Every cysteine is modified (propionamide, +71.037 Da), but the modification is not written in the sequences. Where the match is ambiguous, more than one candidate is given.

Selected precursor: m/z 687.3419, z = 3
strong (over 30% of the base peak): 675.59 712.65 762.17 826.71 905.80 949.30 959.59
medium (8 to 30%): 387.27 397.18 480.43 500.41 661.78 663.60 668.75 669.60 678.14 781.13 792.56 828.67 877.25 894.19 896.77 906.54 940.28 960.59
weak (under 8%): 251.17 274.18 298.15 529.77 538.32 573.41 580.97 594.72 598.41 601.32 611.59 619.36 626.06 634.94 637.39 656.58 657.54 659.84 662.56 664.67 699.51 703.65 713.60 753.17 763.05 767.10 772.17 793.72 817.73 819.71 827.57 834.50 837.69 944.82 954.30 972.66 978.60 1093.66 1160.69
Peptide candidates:
1. YSGTEVTTKDGEEYLIVR [99%]
Modified residues: none | Molecular formula: C90H142N22O33 | Theoretical neutral mass: 2059.0110 Da | Matched intensity: 62% | Neutral mass: 2059.004 Da | Stretches of unproven order: G11-E12, V17-R18
Ion assignments: 251.17 b2, 274.18 y2, 387.27 y3, 397.18 y6++, 500.41 y4, 538.32 b5, 611.59 y10++, 619.36 b6-H2O, 634.94 b12++, 637.39 b6, 661.78 y11++, 663.60 y5, 664.67 y5 isotope, 699.51 b13++, 712.65 y12++, 762.17 y13++, 781.13 b14++, 792.56 y6, 793.72 y6 isotope, 826.71 y14++, 828.67 b15-H2O++, 837.69 b15++, 877.25 y15++, 894.19 b16++, 896.77 y16-H2O++, 905.80 y16++, 940.28 y17-H2O++, 949.30 y17++, 978.60 y8, 1093.66 y9

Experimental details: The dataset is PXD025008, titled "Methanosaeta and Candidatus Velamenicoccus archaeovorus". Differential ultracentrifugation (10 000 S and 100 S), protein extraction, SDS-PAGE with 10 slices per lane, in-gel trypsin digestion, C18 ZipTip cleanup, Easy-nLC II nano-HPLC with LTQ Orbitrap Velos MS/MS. The sample: run type: fraction series; organism: Methanosaeta and Candidatus Velamenicoccus archaeovorus (enrichment culture); material: cells; medium: methanogenic medium with limonene as carbon source; extract: 10 000 S pellet (10kS cells); fraction: gel slice 10. Protease: trypsin. Precursors were fragmented using CID; instrument: LTQ Orbitrap Velos. Low-resolution MS/MS; allow 0.5 m/z on fragment masses.